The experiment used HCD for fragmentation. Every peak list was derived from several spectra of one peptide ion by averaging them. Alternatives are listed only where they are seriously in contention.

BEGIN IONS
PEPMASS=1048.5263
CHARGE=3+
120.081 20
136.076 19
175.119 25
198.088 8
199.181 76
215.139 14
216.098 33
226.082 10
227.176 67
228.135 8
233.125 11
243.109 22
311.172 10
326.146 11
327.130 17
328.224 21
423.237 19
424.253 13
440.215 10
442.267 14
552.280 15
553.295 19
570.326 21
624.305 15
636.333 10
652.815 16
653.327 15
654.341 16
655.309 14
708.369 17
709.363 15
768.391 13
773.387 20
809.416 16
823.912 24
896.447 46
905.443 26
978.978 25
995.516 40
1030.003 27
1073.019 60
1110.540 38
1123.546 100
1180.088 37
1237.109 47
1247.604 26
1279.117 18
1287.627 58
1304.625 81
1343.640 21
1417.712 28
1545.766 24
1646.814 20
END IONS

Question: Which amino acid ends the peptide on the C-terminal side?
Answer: R, arginine.

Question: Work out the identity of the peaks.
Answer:
mz,ion
120.081,imm(F)
136.076,imm(Y)
175.119,y1
198.088,int. TN-H2O
199.181,a2
215.139,int. LT
216.098,int. TN
227.176,b2
228.135,int. NL
243.109,int. NQ
328.224,b3
423.237,y3
424.253,b4-H2O
440.215,y8-NH3++
442.267,b4
552.280,y4
553.295,b5-NH3
570.326,b5
624.305,y11++
652.815,y12++
653.327,y12++ iso1
654.341,b6-NH3
708.369,y6
709.363,y13++
768.391,b7-NH3
773.387,y15++
809.416,y7
823.912,y16++
896.447,y8
905.443,y17++
978.978,y18++
995.516,y9
1073.019,y20++
1110.540,y10
1123.546,y21++
1180.088,y22++
1237.109,y23++
1247.604,y11
1279.117,y24-NH3++
1287.627,y24++
1304.625,y12
1417.712,y13
1545.766,y15
1646.814,y16

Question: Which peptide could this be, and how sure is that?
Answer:
1) ILTNQTNLTSTFYTGAIGHDVSTGVEFTR | 0.99

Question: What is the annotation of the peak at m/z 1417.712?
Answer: m/z 1417.712: y13, the last 13 residues (IGHDVSTGVEFTR), charge 1+.

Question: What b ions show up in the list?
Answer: b2, b3, b4 and b5.

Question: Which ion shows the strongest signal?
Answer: What appears at m/z 1123.546 is y21++, namely the last 21 residues (TSTFYTGAIGHDVSTGVEFTR), charge 2+.